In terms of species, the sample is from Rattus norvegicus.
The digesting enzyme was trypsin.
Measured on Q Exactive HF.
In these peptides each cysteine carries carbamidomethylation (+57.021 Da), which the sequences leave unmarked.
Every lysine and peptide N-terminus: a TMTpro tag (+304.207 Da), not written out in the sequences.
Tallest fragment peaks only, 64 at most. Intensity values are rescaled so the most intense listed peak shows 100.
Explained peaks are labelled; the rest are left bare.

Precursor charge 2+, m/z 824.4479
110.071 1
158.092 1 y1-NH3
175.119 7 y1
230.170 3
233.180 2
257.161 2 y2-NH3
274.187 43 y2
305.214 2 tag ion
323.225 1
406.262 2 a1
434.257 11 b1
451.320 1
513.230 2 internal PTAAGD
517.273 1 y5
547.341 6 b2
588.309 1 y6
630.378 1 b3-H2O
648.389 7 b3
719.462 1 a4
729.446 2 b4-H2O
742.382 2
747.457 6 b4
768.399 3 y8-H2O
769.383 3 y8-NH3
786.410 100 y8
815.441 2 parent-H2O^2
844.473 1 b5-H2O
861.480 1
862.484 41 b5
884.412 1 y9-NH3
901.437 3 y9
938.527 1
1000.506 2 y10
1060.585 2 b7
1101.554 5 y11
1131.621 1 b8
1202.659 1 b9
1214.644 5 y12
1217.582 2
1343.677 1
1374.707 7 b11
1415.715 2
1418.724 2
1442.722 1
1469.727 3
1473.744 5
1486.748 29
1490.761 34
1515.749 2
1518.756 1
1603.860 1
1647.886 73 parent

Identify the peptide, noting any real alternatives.
ELTVDPTAAGDVR
Confidence: 99%

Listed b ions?
b1, b2, b3, b4, b5, b7, b8, b9 and b11.

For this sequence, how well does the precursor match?
The calculated m/z equals 824.4473; accordingly, the error equals +0.8 ppm.